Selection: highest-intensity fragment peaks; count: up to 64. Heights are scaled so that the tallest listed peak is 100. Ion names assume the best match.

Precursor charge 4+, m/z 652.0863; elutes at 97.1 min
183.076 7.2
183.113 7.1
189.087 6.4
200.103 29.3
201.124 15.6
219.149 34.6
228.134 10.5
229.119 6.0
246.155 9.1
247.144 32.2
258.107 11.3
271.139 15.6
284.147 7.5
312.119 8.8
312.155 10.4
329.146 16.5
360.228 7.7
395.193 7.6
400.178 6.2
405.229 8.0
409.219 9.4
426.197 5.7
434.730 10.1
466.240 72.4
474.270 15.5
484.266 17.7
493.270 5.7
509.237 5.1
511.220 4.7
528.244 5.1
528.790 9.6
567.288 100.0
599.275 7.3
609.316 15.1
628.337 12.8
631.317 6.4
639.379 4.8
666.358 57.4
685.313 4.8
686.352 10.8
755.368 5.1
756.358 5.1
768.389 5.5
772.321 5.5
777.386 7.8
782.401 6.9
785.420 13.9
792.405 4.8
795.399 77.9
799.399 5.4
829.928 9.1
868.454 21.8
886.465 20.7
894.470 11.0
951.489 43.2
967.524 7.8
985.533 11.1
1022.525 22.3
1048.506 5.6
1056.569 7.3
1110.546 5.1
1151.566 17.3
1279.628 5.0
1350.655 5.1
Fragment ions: 246.155 = y2 +AR | 409.219 = y3 +Y | 466.240 = y4 +G | 567.288 = y5 +T | 284.147 = y5++ | 666.358 = y6 +V | 795.399 = y7 +E | 894.470 = y8 +V | 951.489 = y9 +G | 1022.525 = y10 +A | 1151.566 = y11 +E | 1279.628 = y12 +Q | 1350.655 = y13 +A | 247.144 = b2 +FV | 360.228 = b3 +I | 474.270 = b4 +N | 686.352 = b6 +PD | 785.420 = b7 +V | 886.465 = b8 +T | 985.533 = b9 +V | 1056.569 = b10 +A | 777.386 = y7-H2O | 631.317 = y12-H2O++ | 768.389 = b7-NH3 | 868.454 = b8-H2O | 967.524 = b9-H2O | 219.149 = a2 | 183.113 = int VT-H2O | 200.103 = int AQ | 201.124 = int VT | 228.134 = int IN | 229.119 = int VE | 258.107 = int QE | 271.139 = int AQA | 312.155 = int PDV | 329.146 = int AQE | 426.197 = int NPDV
Hits:
  FVINPDVTVAQAAQEAGVEVTGYAR - near certain
Molecular formula: C115H181N31O38
Matched intensity: 79%
Bonds covered: 20 of 24
Order not fixed by the main ion series: F1-V2, P5-D6, Q11-A12, A24-R25

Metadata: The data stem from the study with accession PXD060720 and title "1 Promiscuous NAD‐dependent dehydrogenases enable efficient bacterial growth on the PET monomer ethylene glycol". Sampled organism(s): Paracoccus denitrificans SD1. Sample conditions: material: cells. Digested with trypsin. For these measurements the instrument was Orbitrap Exploris 480 and fragmentation was done by HCD.